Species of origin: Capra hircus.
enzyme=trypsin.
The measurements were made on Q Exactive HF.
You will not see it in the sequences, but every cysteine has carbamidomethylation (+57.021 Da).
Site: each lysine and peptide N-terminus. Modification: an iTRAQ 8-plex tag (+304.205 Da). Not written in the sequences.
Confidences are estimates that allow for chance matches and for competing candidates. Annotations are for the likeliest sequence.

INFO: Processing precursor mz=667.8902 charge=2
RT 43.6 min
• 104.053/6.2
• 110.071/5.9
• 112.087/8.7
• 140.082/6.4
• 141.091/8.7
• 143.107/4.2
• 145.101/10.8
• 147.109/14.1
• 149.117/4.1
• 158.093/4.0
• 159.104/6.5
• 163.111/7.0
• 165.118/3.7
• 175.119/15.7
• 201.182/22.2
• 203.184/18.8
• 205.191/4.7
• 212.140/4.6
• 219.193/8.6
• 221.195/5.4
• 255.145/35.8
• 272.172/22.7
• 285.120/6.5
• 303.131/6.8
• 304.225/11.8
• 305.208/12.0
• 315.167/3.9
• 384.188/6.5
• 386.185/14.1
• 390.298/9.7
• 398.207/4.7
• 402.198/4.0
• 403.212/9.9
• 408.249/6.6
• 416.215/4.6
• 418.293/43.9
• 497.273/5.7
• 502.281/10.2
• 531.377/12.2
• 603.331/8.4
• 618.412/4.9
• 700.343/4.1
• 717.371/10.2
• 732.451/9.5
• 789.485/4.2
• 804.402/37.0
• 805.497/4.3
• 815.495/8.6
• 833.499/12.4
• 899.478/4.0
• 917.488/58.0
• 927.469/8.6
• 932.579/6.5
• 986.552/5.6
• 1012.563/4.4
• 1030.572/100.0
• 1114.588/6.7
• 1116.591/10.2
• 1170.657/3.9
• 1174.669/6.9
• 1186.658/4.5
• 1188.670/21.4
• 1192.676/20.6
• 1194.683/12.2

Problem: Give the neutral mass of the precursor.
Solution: 1333.766 Da, which is the difference m/z − 1.00728 multiplied by 2.

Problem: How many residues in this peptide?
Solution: The peptide has 9 residues.

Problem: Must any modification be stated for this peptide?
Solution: Negative.

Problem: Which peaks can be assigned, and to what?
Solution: 175.119 y1 +R, 272.172 y2 +P, 403.212 y3 +M, 502.281 y4 +V, 603.331 y5 +T, 717.371 y6 +N, 804.402 y7 +S, 917.488 y8 +L, 418.293 b1 +L, 531.377 b2 +L, 618.412 b3 +S, 732.451 b4 +N, 833.499 b5 +T, 932.579 b6 +V, 158.093 y1-NH3, 255.145 y2-NH3, 386.185 y3-NH3, 700.343 y6-NH3, 899.478 y8-H2O, 815.495 b5-H2O, 390.298 a1, 285.120 internal SNT-H2O, 303.131 internal SNT, 315.167 internal LSN, 402.198 internal SNTV, 416.215 internal LSNT, 104.053 imm. M, 112.087 imm. R-NH3

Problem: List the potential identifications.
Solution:
  LLSNTVMPR 0.99